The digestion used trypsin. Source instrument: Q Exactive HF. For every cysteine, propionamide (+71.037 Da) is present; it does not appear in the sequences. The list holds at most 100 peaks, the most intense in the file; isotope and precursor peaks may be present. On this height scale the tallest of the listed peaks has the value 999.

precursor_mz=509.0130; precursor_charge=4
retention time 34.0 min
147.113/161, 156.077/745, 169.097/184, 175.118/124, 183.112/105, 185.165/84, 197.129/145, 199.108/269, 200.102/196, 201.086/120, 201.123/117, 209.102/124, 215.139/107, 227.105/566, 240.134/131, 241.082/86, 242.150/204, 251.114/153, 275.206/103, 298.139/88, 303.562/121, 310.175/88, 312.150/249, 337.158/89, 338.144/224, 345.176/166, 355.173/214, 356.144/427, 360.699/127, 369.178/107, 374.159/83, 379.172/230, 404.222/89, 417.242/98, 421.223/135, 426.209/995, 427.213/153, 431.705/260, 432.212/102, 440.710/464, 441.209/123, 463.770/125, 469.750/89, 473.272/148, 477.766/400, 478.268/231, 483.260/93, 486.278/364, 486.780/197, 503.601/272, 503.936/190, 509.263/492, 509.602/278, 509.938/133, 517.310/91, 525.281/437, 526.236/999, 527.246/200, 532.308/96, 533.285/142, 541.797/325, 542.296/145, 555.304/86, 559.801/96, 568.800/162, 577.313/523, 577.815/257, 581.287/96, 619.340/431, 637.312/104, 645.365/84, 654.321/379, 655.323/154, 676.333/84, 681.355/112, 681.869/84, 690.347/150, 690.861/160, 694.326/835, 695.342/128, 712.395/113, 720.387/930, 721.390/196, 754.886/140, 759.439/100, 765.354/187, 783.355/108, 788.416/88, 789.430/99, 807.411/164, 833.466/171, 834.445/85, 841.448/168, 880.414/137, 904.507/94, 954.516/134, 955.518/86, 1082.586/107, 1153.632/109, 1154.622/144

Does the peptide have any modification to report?
No modification to report.

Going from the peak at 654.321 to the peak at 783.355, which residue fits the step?
gap=129.034; residue=glutamate (E); residue mass=129.043

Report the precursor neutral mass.
2032.023 Da = 4 × (m/z − 1.00728).

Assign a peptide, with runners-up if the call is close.
  KTDKPAAELQAPEEVAQAH (0.99)

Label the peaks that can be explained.
y1 (156.08), y2-H2O (209.10), int PAA (240.13), int APE (298.14), y3-NH3 (338.14), b3 (345.18), y3 (355.17), int PEE (356.14), int PAAE (369.18), b8^2+ (421.22), y4 (426.21), y4 13C (427.21), y8-H2O^2+ (431.71), y8^2+ (440.71), y8^2+ 13C (441.21), b4 (473.27), b9^2+ (477.77), b9^2+ 13C (478.27), b14^3+ (503.60), b14^3+ 13C (503.94), y5 (525.28), b10-NH3^2+ (533.29), b10^2+ (541.80), b10^2+ 13C (542.30), b11-NH3^2+ (568.80), b11^2+ (577.31), b11^2+ 13C (577.82), y6 (654.32), y6 13C (655.32), b13-H2O^2+ (681.36), b7 (712.40), b14^2+ (754.89), y7-H2O (765.35), y7 (783.36), b8 (841.45), y8 (880.41), b9 (954.52), b9 13C (955.52), b10 (1082.59), b11 (1153.63)

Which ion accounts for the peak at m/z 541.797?
The signal at m/z 541.797 corresponds to b10^2+, namely the first 10 residues (KTDKPAAELQ), charge 2+.